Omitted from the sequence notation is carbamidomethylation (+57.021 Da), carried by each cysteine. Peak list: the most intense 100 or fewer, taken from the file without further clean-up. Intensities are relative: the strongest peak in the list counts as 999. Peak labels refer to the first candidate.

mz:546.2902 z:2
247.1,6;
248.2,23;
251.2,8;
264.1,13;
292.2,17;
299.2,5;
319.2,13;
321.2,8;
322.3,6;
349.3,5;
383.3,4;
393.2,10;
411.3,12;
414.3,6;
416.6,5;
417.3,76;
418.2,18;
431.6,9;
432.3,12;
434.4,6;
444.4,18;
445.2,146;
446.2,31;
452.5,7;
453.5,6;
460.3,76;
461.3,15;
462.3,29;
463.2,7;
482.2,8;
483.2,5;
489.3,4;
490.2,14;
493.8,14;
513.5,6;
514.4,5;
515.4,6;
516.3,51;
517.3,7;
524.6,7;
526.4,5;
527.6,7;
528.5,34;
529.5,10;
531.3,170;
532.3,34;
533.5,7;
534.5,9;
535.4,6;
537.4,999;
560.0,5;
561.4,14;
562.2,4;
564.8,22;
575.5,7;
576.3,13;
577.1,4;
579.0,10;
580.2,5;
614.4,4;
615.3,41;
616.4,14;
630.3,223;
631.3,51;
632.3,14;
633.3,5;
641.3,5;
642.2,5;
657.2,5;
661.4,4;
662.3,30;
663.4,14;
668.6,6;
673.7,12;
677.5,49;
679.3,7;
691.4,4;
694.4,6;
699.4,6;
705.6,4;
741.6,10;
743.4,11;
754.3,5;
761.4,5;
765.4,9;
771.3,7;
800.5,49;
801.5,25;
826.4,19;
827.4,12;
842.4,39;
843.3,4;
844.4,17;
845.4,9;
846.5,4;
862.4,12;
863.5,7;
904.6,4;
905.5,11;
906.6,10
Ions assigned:
y2 +TK: 248.2
y4 +PD: 460.3
y5 +A: 531.3
y6 +V: 630.3
y8 +GI: 800.5
b4: 462.3
b4-NH3: 445.2
b6-NH3: 615.3
prec-H2O++: 537.4
b4-NH3 13C: 446.2
y4 13C: 461.3
b4 13C: 463.2
y5 13C: 532.3
b6-NH3 13C: 616.4
y6 13C: 631.3
y8 13C: 801.5
Ranking:
- QYGIVAPDTK	99%
PTMs: none; Molecular formula: C49H78N12O16; Calculated mass: 1090.5659 Da; Backbone bonds with an ion: 5 of 9; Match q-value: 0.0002; Residues whose order the peaks leave open: Q1-Y2, G3-I4, P7-D8, T9-K10

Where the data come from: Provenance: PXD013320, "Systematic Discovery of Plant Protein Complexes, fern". The analysed material came from Ceratopteris richardii. Sample details: run type: fraction series; material: frond extract; extract: native extract, size exclusion chromatography. The enzyme used for digestion was trypsin. Acquisition instrument: Orbitrap Fusion. Fragment tolerance: 0.5 m/z.